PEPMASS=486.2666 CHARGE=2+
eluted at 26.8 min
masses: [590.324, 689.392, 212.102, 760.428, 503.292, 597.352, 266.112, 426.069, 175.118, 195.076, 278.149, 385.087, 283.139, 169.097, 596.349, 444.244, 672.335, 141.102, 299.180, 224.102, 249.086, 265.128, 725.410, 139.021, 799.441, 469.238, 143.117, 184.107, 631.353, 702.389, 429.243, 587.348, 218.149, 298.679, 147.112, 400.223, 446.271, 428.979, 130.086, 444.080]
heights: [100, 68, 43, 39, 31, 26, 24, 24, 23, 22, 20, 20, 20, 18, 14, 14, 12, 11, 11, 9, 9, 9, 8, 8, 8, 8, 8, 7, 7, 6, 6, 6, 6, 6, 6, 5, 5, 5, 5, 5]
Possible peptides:
#1 NPAVSGSAIR: 0.99
Modifications: none
Elemental formula: C40H70N14O14
Monoisotopic mass: 970.5196 Da
Explained intensity: 64%
Backbone bonds with an ion: 7 of 9
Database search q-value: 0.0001
Protein: Paternally-expressed gene 3 protein (Peg3, Q3URU2)
Precursor neutral mass: 970.519 Da
Order not shown by the fragments: S7-I9
Labelled peaks: y6 590.32; y7 689.39; b2 212.10; y8 760.43; y5 503.29; b3-NH3 266.11; y1 175.12; b2-NH3 195.08; b3 283.14; internal PA 169.10; internal PA-CO 141.10; b3-H2O 265.13; b5 469.24; a2 184.11; y9(2+) 429.24; y4 446.27

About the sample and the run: Origin (species): Mus musculus. Sample conditions: strain: AML12; material: hepatocyte cell line cells; genotype: doxycycline-inducible Uhrf2-BioID; treatment: doxycycline + MG-132; dose: doxycycline 10 ug/ml, MG-132 5 uM; medium: DMEM, 10% FBS, 1% penicillin/streptomycin, 50 uM biotin; extract: streptavidin pull-down of biotinylated proteins. The peptides result from digestion with trypsin. For these measurements the instrument was Q Exactive HF.